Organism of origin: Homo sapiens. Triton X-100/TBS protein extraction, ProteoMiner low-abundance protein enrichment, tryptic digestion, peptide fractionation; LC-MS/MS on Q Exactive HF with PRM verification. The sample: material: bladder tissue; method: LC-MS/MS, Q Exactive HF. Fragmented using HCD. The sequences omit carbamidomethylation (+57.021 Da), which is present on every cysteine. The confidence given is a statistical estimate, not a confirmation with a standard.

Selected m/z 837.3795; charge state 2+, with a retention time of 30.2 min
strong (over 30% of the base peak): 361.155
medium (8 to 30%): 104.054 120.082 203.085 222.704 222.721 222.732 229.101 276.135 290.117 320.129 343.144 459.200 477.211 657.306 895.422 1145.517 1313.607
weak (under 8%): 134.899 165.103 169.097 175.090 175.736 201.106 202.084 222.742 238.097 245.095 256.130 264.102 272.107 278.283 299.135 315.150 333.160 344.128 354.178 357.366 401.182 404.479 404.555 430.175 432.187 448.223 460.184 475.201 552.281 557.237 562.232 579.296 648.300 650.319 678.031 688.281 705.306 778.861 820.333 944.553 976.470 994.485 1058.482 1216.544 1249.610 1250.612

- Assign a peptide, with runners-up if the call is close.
  - MASAPASYGSTTTKPM[Oxidation]G | 0.99

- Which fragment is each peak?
  104.05 imm. M
169.10 int. AP
175.09 a2
203.09 b2
245.10 int. PM[Oxidation]
256.13 y3-CH4SO
272.11 b3-H2O
290.12 b3
320.13 y3
333.16 a4
343.14 b4-H2O
361.16 b4
448.22 y4
648.30 y13-H2O++
650.32 y6
657.31 y13++
895.42 y9
994.49 y10-CH4SO
1058.48 y10
1145.52 y11
1216.54 y12
1249.61 y13-CH4SO
1250.61 y13-CH4SO M+1
1313.61 y13

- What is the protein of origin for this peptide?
  Sec1 family domain-containing protein 1 (SCFD1, Q8WVM8), residues 502 to 518.